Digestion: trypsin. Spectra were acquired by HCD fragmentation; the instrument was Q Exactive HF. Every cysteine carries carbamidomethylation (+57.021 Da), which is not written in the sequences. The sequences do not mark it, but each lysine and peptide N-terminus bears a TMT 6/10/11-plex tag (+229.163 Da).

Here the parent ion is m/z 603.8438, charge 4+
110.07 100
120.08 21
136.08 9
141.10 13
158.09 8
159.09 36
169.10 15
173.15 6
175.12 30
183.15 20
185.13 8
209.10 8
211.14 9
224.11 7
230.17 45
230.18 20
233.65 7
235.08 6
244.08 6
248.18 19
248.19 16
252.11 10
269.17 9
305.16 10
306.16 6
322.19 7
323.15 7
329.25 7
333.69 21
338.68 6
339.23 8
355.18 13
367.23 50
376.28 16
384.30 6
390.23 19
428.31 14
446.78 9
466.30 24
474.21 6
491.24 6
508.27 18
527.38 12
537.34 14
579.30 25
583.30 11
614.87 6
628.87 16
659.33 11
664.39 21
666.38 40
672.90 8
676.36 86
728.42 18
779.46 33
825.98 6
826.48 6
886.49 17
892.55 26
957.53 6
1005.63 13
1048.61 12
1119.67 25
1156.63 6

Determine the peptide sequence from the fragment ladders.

Taking the precursor at m/z 603.8438 with its charge of 4+, we get a neutral mass of 2411.346 Da.

y series read C-terminus first; origin at water plus a proton (19.018):
y1 175.12: +156.10 = R
y2 322.19: +147.07 = F
y3 508.27: +186.08 = W
y4 579.30: +71.03 = A
y5 676.36: +97.06 = P
y7 886.49: +210.13 = tentatively L/I + P, order unknown
y8 957.53: +71.04 = A
y10 1156.63: +199.10 = tentatively A + Q, order unknown
From the last y ion to the whole peptide (MH+): 1255.72 = a gap of unknown composition

From a start of one proton (1.007), the b ions read from the N-terminal end:
b1 367.23: +366.22 = H with the terminal +229.16
b2 466.30: +99.07 = V
b3 537.34: +71.04 = A
b4 666.38: +129.04 = E
b5 779.46: +113.08 = L/I
b6 892.55: +113.09 = L/I
b7 1005.63: +113.08 = L/I
b8 1119.67: +114.04 = N

The complement of y 1156.63 lies 137.06 from b 1119.67: H

Together the steps give HVAELLLNH<199.10>A<210.13>PAWFR, with each open stretch written as its mass. Each L may be isoleucine.

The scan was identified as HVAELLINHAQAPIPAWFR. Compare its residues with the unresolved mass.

AQ accounts for the 199.10 gap (calc. 199.096).
PI accounts for the 210.13 gap (calc. 210.137).
Total: 2411.343 Da calculated, 2411.346 Da from the precursor.

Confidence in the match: secure, 99%
Fragment ions: 110.07 Imm-H, 120.08 Imm-F, 141.10 internal-AP-CO, 158.09 y1-NH3, 159.09 Imm-W, 169.10 internal-AP, 175.12 y1, 183.15 internal-PI-CO, 209.10 internal-HA, 211.14 internal-PI, 224.11 internal-NH-CO, 230.17 intact tag, 233.65 b2 2+, 252.11 internal-NH, 269.17 b3 2+, 305.16 y2-NH3, 322.19 y2, 323.15 internal-NHA, 333.69 b4 2+, 338.68 y5 2+, 339.23 a1, 355.18 internal-PAW, 367.23 b1, 390.23 b5 2+, 446.78 b6 2+, 466.30 b2, 491.24 y3-NH3, 508.27 y3, 537.34 b3, 579.30 y4, 628.87 b9 2+, 659.33 y5-NH3, 664.39 b10 2+, 666.38 b4, 676.36 y5, 728.42 b11 2+, 779.46 b5, 886.49 y7, 892.55 b6, 957.53 y8, 1005.63 b7, 1119.67 b8, 1156.63 y10